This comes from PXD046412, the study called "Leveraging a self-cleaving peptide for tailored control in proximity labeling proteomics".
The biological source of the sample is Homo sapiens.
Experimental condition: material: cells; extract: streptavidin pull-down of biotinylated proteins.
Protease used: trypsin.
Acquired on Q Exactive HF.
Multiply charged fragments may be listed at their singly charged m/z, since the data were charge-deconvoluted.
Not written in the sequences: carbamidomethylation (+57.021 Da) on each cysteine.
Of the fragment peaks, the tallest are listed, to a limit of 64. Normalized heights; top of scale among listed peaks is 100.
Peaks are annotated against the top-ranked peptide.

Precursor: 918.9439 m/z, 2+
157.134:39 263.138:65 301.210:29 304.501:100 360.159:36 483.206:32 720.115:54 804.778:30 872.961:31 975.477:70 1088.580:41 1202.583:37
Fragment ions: [(975.477, "y9+"), (1202.583, "y11+"), (360.159, "b3+")]
Top candidate: MDIFQNLAVDLDTEGR (confidence 0.60)
Neutral mass: 1835.873 Da